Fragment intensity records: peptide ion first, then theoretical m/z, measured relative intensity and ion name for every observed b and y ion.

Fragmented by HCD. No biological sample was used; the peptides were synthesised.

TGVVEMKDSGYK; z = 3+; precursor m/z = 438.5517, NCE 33
147.113	50	y(1)
159.076	63	b(2)
258.145	23	b(3)
310.176	14	y(2)
349.179	8	y(6)++
357.213	6	b(4)
367.198	15	y(3)
414.700	37	y(7)++
454.230	75	y(4)
479.221	25	y(8)++
528.755	100	y(9)++
569.257	68	y(5)
578.289	18	y(10)++
606.800	52	y(11)++
697.352	57	y(6)
828.392	83	y(7)
957.435	83	y(8)
1056.503	31	y(9)

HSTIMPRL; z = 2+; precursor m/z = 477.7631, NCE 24
132.102	31	y(1)
225.098	67	b(2)
326.146	7	b(3)
385.256	9	y(3)
412.216	36	b(7)++
516.296	9	y(4)
629.380	16	y(5)
730.428	86	y(6)
817.460	100	y(7)
823.424	19	b(7)

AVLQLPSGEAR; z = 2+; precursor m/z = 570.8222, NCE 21
171.113	10	b(2)
246.156	2	y(2)
284.197	12	b(3)
308.656	1	y(6)++
365.198	1	y(7)++
412.255	17	b(4)
429.227	7	y(8)++
485.769	38	y(9)++
519.252	2	y(5)
525.340	35	b(5)
535.304	1	y(10)++
616.305	100	y(6)
729.389	28	y(7)
857.448	18	y(8)
970.532	7	y(9)

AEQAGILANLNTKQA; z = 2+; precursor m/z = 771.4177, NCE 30
201.087	64	b(2)
218.114	28	y(2)
329.146	100	b(3)
346.208	31	y(3)
400.183	31	b(4)
447.256	23	y(4)
457.204	41	b(5)
561.299	31	y(5)
570.288	46	b(6)
662.865	10	b(13)++
671.378	5	y(13)++
674.383	16	y(6)
683.372	16	b(7)
754.409	14	b(8)
788.426	38	y(7)
859.463	65	y(8)
868.452	7	b(9)
972.547	86	y(9)
981.536	6	b(10)
1085.631	14	y(10)
1142.653	56	y(11)
1213.690	36	y(12)
1324.722	6	b(13)
1341.749	4	y(13)

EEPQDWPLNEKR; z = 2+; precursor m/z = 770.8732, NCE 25
175.119	2	y(1)
259.092	3	b(2)
303.214	3	y(2)
471.761	2	y(7)++
599.231	3	b(5)
641.831	100	y(10)++
659.383	1	y(5)
706.352	2	y(11)++
756.436	22	y(6)
785.310	4	b(6)
942.516	12	y(7)
1057.542	6	y(8)
1282.654	4	y(10)

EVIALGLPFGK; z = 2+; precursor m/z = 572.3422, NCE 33
147.113	1	y(1)
204.134	14	y(2)
229.118	45	b(2)
342.202	15	b(3)
351.203	7	y(3)
366.226	2	y(7)++
413.239	10	b(4)
448.255	100	y(4)
561.340	6	y(5)
618.361	40	y(6)
731.445	24	y(7)
802.482	28	y(8)
915.566	14	y(9)

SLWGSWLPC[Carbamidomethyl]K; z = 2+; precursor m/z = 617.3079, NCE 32
147.113	4	y(1)
201.123	12	b(2)
307.143	10	y(2)
387.203	3	b(3)
404.196	100	y(3)
444.224	7	b(4)
517.280	15	y(4)
703.360	6	y(5)
790.392	9	y(6)
830.420	1	b(7)
847.413	32	y(7)
1033.492	19	y(8)

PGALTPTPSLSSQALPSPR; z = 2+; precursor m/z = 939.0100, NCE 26
155.081	2	b(2)
226.119	21	b(3)
272.172	2	y(2)
339.203	28	b(4)
440.250	69	b(5)
456.257	26	y(4)
537.303	5	b(6)
569.341	5	y(5)
620.338	14	y(12)++
638.351	17	b(7)
640.378	2	y(6)
670.862	2	y(13)++
719.388	15	y(14)++
769.912	22	y(15)++
826.454	2	y(16)++
855.468	2	y(8)
861.973	2	y(17)++
935.520	5	b(10)
942.500	7	y(9)
1022.552	1	b(11)
1239.669	31	y(12)
1308.679	1	b(14)
1340.717	5	y(13)
1421.763	8	b(15)
1437.770	100	y(14)
1538.817	13	y(15)

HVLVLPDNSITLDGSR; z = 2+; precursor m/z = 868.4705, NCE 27
237.135	52	b(2)
319.172	17	y(3)
350.219	28	b(3)
449.287	41	b(4)
562.371	42	b(5)
587.789	3	y(11)++
648.331	3	y(6)
962.490	7	y(9)
1174.570	100	y(11)
1287.654	41	y(12)
1386.722	21	y(13)
1417.769	4	b(13)
1499.806	57	y(14)
1598.875	5	y(15)

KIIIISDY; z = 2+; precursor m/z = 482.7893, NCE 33
182.081	100	y(1)
242.186	6	b(2)
297.108	31	y(2)
355.270	22	b(3)
384.140	9	y(3)
468.354	41	b(4)
497.224	2	y(4)
581.438	17	b(5)
668.471	4	b(6)
783.497	11	b(7)

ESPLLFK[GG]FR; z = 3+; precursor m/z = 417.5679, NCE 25
175.119	14	y(1)
217.082	9	b(2)
282.666	18	y(3)++
322.187	67	y(2)
356.200	100	y(4)++
412.742	44	y(5)++
427.219	7	b(4)
469.285	5	y(6)++
517.811	76	y(7)++
540.303	10	b(5)
561.327	4	y(8)++
564.325	70	y(3)
711.394	67	y(4)
824.478	46	y(5)
937.562	13	y(6)

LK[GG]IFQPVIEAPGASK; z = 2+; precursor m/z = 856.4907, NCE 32
147.113	23	y(1)
234.145	9	y(2)
305.182	3	y(3)
330.172	1	y(7)++
356.229	44	b(2)
362.203	3	y(4)
459.256	100	y(5)
469.313	30	b(3)
530.293	35	y(6)
616.382	10	b(4)
659.336	24	y(7)
744.440	13	b(5)
772.420	17	y(8)
799.949	3	y(14)++
871.488	4	y(9)
940.561	1	b(7)
968.541	85	y(10)
1053.646	2	b(8)
1096.600	10	y(11)
1243.668	29	y(12)
1253.725	2	b(10)
1356.752	21	y(13)

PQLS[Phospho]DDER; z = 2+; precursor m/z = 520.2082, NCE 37
175.119	49	y(1)
226.119	51	b(2)
304.162	100	y(2)
339.203	6	b(3)
419.188	22	y(3)
534.215	7	y(4)
701.214	6	y(5)

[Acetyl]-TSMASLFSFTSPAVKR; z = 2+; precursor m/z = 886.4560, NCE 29
175.119	37	y(1)
231.098	4	b(2)
303.214	9	y(2)
362.138	60	b(3)
433.175	68	b(4)
496.780	4	y(9)++
520.207	39	b(5)
570.372	18	y(5)
626.856	9	y(11)++
633.291	20	b(6)
657.404	23	y(6)
670.372	11	y(12)++
705.891	9	y(13)++
758.452	41	y(7)
771.411	9	y(14)++
780.360	15	b(7)
814.927	10	y(15)++
867.392	7	b(8)
905.520	66	y(8)
992.552	100	y(9)
1139.621	95	y(10)
1252.705	23	y(11)
1339.737	34	y(12)
1410.774	13	y(13)